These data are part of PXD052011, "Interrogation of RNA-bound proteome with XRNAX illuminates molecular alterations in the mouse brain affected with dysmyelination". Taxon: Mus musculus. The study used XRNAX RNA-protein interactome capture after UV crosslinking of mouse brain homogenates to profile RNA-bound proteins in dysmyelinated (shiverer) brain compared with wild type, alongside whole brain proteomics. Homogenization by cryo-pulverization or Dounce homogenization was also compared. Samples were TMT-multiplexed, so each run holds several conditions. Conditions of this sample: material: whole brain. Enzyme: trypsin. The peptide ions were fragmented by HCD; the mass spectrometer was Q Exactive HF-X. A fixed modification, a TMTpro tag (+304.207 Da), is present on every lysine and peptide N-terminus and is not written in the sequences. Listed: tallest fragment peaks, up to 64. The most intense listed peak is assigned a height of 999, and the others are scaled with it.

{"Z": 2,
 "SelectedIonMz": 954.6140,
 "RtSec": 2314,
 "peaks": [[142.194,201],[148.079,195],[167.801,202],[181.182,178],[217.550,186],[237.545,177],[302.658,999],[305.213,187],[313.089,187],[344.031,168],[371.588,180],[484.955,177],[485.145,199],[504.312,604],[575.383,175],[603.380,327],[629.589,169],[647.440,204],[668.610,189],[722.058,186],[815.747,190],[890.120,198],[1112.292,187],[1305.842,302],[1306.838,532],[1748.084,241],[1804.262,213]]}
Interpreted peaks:
mz,ion
647.440,y3
1305.842,y6
504.312,b2
603.380,b3
575.383,a3
305.213,intact tag
Proposed sequence: QAVPEKPVK - very likely
Modifications: only the fixed ones | Elemental formula: C69[13C]21H153N15[15N]6O22 | Precursor mass error: +5.7 ppm | Cleavages seen: 3 of 8 | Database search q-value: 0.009 | Protein: Activated RNA polymerase II transcriptional coactivator p15 (Sub1, P11031) | Position in protein: 30-38 | Species: Mus musculus | Order not fixed by the main ion series: Q1-A2, P4-K6, P7-K9